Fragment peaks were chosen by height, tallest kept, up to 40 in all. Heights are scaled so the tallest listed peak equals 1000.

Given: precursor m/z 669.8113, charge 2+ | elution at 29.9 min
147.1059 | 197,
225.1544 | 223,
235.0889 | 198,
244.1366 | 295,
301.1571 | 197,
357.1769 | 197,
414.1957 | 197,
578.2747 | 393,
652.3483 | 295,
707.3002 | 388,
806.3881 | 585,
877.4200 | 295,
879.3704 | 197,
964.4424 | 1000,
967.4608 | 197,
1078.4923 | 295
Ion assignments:
y_5	578.27
y_6	707.30
y_7	806.39
y_8	877.42
y_9	964.44
Interpretation: AATMSAVEAATC[+57.0215]R
Conf.: good, 90%
Alternatives: none
Modified residues: carbamidomethylation on C12; Share of listed intensity explained: 52%; Backbone bonds with an ion: 5 of 12; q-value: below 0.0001; Observed mass: 1337.608 Da; Residues whose order the peaks leave open: A1-M4, A9-R13

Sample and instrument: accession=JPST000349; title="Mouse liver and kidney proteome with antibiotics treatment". The material is from Mus musculus. Recorded for this sample: material: kidney. Enzymatic digestion was performed using trypsin. Measured on TripleTOF 5600.